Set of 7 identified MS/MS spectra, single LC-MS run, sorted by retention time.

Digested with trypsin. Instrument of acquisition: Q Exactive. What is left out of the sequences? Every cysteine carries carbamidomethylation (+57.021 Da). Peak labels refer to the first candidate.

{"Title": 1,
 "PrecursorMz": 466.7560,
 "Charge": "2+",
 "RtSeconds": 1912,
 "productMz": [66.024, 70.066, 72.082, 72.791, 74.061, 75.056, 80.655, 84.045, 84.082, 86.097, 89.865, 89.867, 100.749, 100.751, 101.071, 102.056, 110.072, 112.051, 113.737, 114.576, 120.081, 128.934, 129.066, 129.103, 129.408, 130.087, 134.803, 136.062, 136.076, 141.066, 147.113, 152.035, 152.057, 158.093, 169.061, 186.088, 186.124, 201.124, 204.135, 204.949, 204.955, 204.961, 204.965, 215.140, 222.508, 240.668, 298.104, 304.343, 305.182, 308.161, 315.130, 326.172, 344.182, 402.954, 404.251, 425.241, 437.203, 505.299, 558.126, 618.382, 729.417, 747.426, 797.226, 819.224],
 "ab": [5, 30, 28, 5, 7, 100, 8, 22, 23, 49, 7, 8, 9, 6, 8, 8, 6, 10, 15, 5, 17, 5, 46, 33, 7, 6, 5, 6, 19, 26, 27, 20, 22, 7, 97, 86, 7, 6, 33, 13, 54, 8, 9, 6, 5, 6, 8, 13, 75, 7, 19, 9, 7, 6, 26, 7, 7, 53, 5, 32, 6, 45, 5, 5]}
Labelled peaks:
y1 +K 147.113
y2 +G 204.135
y3 +T 305.182
y4 +V 404.251
y5 +T 505.299
y6 +L 618.382
y7 +E 747.426
b2 +GQ 186.088
b3 +E 315.130
y1-H2O 129.103
y1-NH3 130.087
y2-H2O 186.124
y7-H2O 729.417
b2-NH3 169.061
b3-NH3 298.104
a2 158.093
int. TV 201.124
int. LT 215.140
int. ELT-H2O 326.172
int. ELT 344.182
immonium V 72.082
immonium T 74.061
immonium E-H2O 84.045
immonium K-NH3 84.082
immonium L/I 86.097
immonium Q 101.071
immonium E 102.056
Peptide: GQELTVTGK (confidence 99%)
Theoretical neutral mass: 931.4975 Da
Share of listed intensity explained: 58%
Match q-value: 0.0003
Order taken from the database: G1-Q2

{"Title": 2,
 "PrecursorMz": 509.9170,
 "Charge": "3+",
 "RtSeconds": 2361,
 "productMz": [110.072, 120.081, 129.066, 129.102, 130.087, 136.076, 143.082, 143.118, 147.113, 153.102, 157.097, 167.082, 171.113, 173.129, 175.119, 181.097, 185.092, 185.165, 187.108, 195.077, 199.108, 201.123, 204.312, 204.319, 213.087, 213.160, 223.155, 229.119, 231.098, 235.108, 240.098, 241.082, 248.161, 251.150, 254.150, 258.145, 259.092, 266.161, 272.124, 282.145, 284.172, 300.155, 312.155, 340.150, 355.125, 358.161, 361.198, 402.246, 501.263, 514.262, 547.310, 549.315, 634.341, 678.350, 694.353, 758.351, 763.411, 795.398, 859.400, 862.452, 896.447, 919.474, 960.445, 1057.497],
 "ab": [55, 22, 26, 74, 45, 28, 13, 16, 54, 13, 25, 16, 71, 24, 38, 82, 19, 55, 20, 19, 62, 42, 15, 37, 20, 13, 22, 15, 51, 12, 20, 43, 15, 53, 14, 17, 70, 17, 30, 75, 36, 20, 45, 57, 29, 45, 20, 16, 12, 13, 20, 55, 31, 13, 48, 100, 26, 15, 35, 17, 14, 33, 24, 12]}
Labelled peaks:
y1 +K 147.113
y2 +H 284.172
y4 +TE 514.262
y6 +PM(ox) 758.351
y7 +T 859.400
y8 +T 960.445
y9 +P 1057.497
b2 +EE 259.092
b3 +V 358.161
y1-H2O 129.102
y1-NH3 130.087
y2-H2O 266.161
y6-CH4SO 694.353
y7-CH4SO 795.398
y8-CH4SO 896.447
b2-H2O 241.082
b3-H2O 340.150
a2 231.098
int. PTT-H2O 282.145
int. PTT 300.155
immonium H 110.072
Peptide: EEVIPTTPM(ox)TEHK (confidence 99%)
Theoretical neutral mass: 1526.7287 Da
Share of listed intensity explained: 43%
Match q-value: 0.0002
Order taken from the database: P8-M9, T10-E11

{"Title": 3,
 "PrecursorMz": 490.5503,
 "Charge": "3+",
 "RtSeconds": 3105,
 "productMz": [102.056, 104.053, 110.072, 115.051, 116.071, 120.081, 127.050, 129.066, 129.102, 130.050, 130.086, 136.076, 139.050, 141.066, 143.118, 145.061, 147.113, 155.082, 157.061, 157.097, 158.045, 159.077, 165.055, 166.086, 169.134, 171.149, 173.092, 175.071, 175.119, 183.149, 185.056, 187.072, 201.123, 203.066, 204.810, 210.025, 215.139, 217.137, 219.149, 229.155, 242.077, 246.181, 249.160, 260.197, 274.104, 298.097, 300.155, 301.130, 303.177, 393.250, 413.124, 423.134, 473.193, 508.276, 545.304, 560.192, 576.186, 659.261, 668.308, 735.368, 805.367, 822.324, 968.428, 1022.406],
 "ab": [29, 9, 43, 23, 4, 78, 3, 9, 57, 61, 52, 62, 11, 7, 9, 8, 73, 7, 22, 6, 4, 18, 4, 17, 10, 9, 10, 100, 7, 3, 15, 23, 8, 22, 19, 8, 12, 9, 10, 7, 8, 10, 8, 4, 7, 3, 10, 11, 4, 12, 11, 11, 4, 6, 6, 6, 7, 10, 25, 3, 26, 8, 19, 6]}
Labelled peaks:
y1 +K 147.113
y2 +V 246.181
y3 +F 393.250
y4 +D 508.276
y5 +C 668.308
y6 +H 805.367
y7 +Y 968.428
b2 +DS 203.066
y1-H2O 129.102
y1-NH3 130.086
y2-NH3 229.155
b2-H2O 185.056
b3-H2O 242.077
a2 175.071
int. SG-H2O 127.050
int. SG 145.061
int. GE-CO 159.077
int. GE 187.072
int. SGE 274.104
int. HC 298.097
int. GEI 300.155
int. YH 301.130
int. HCD 413.124
int. CDF 423.134
int. HCDF 560.192
int. YHCD 576.186
immonium E 102.056
immonium H 110.072
immonium F 120.081
immonium Y 136.076
Peptide: DSGEIYHCDFVK (confidence 99%)
Theoretical neutral mass: 1468.6293 Da
Share of listed intensity explained: 69%
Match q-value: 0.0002
Order taken from the database: D1-S2, G3-I5

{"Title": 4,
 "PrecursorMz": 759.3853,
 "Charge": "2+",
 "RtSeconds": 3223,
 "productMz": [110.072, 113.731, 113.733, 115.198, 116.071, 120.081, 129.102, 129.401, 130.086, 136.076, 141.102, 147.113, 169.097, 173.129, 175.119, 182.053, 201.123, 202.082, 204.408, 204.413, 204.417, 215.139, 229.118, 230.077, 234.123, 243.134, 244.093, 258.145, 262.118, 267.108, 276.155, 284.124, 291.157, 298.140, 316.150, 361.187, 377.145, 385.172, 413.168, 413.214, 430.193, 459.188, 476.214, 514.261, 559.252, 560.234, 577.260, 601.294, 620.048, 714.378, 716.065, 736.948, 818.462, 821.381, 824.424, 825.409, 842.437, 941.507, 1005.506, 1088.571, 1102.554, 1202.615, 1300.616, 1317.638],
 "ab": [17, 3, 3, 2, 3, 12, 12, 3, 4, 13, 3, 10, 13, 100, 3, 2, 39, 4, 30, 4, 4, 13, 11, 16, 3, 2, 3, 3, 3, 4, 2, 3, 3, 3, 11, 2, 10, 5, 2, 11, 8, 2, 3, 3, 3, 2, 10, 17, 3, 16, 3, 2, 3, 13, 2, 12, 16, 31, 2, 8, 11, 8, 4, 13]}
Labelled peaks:
y1 +K 147.113
y2 +E 276.155
y3 +H 413.214
y4 +T 514.261
y5 +S 601.294
y6 +L 714.378
y7 +Q 842.437
y8 +V 941.507
y9 +F 1088.571
y10 +N 1202.615
y11 +D 1317.638
b2 +TV 201.123
b3 +D 316.150
b4 +N 430.193
b5 +F 577.260
y1-H2O 129.102
y1-NH3 130.086
y2-H2O 258.145
y7-H2O 824.424
y7-NH3 825.409
y11-NH3 1300.616
b3-H2O 298.140
b4-NH3 413.168
b5-H2O 559.252
b5-NH3 560.234
a2 173.129
int. DN-CO 202.082
int. DN 230.077
int. NF-CO 234.123
int. NF 262.118
int. HE 267.108
int. NFV 361.187
int. DNF 377.145
int. VDNF 476.214
immonium H 110.072
immonium F 120.081
Peptide: TVDNFVQLSTHEK (confidence 99%)
Theoretical neutral mass: 1516.7522 Da
Share of listed intensity explained: 72%
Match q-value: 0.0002
Order taken from the database: T1-V2

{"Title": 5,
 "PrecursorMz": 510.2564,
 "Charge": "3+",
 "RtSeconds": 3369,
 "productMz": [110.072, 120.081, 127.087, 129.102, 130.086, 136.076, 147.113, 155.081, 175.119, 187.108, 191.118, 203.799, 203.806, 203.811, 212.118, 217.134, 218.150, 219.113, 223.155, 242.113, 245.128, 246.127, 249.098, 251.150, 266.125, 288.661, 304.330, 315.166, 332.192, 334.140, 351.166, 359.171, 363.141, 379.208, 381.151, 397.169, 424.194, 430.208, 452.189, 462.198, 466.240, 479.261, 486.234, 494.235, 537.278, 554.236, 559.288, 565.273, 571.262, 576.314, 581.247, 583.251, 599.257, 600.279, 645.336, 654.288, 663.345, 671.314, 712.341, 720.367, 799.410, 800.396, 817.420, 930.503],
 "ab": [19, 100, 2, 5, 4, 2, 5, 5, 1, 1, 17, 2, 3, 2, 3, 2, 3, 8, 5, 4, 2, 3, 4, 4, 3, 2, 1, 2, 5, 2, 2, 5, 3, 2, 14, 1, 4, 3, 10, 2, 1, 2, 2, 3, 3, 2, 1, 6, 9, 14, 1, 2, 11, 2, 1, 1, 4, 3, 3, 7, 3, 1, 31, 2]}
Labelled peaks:
y1 +K 147.113
y2 +A 218.150
y3 +N 332.192
y4 +F 479.261
y5 +P 576.314
y5^2 288.661
y6 +S 663.345
y7 +G 720.367
y8 +P 817.420
y9 +I 930.503
b2 +FA 219.113
b3 +D 334.140
b4 +Q 462.198
b5 +H 599.257
b6 +I 712.341
y1-H2O 129.102
y1-NH3 130.086
y3-NH3 315.166
y5-NH3 559.288
y6-H2O 645.336
y8-H2O 799.410
y8-NH3 800.396
b5-H2O 581.247
a2 191.118
a5 571.262
int. PG-CO 127.087
int. PG 155.081
int. PF-CO 217.134
int. HI-CO 223.155
int. PGS 242.113
int. PF 245.128
int. HI 251.150
int. QH 266.125
int. PFN 359.171
int. QHI 379.208
int. DQH 381.151
int. PFNA 430.208
int. ADQH 452.189
int. PGSPF 486.234
int. DQHI 494.235
int. PGSPFN 600.279
immonium H 110.072
immonium F 120.081
Peptide: FADQHIPGSPFNAK (confidence 99%)
Theoretical neutral mass: 1527.7470 Da
Share of listed intensity explained: 87%
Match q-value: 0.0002
Order taken from the database: F1-A2

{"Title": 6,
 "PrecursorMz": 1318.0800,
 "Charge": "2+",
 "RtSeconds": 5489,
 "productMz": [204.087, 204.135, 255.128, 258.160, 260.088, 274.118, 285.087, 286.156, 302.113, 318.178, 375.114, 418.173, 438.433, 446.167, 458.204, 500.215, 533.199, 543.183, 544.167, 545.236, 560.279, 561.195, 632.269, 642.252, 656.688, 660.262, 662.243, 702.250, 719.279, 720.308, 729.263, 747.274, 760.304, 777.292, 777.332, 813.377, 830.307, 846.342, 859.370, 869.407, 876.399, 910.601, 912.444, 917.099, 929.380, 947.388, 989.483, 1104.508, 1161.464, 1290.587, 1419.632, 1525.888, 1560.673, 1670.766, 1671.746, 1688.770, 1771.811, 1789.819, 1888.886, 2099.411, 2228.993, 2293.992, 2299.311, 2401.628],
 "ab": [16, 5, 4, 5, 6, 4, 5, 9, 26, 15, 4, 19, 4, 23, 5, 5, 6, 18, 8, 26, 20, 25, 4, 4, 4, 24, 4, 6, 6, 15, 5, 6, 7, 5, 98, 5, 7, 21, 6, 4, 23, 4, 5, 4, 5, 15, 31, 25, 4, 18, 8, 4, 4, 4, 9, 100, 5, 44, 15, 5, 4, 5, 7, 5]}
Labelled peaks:
y2 +GK 204.135
y3 +N 318.178
y5 +NQ 560.279
y6 +C 720.308
y7 +G 777.332
y8 +V 876.399
y9 +L 989.483
y10 +D 1104.508
y11 +W 1290.587
y12 +E 1419.632
y15 +PTA 1688.770
y16 +T 1789.819
y17 +V 1888.886
b2 +WD 302.113
b4 +SG 446.167
b5 +D 561.195
b6 +W 747.274
b7 +V 846.342
b8 +T 947.388
y7-NH3 760.304
y8-NH3 859.370
y15-H2O 1670.766
y15-NH3 1671.746
y16-H2O 1771.811
y20-H2O 2228.993
b5-H2O 543.183
b6-H2O 729.263
b8-H2O 929.380
a2 274.118
a4 418.173
a5 533.199
a6 719.279
int. WV-CO 258.160
int. DSG 260.088
int. WV 286.156
int. DSGD 375.114
int. GDWV 458.204
Peptide: WDSGDWVTPTAEWDLVGCNQNGK (confidence 99%)
Theoretical neutral mass: 2634.1445 Da
Share of listed intensity explained: 78%
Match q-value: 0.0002
Order taken from the database: W1-D2, S3-G4, P9-A11, N19-Q20, G22-K23

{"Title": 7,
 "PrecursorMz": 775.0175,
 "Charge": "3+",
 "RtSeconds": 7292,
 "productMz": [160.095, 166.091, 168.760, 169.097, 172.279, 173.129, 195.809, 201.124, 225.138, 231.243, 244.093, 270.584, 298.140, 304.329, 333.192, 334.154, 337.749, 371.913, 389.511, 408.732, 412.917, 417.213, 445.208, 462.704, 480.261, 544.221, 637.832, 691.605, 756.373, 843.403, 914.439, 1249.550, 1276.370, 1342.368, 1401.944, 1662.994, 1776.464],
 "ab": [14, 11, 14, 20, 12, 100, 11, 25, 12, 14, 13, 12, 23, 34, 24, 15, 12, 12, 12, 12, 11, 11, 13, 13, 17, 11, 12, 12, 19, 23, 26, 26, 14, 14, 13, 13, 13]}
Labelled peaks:
y2 +WK 333.192
y3 +F 480.261
y5 +EF 756.373
y6 +S 843.403
y7 +A 914.439
y10 +GDY 1249.550
b2 +SI 201.124
a2 173.129
int. PAE 298.140
int. PAEF 445.208
Peptide: SIENPAEFWGDYASEFFWK (confidence 90%)
Theoretical neutral mass: 2322.0269 Da
Share of listed intensity explained: 45%
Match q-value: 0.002
Order taken from the database: S1-I2, E3-W9, G10-Y12, E15-F16, W18-K19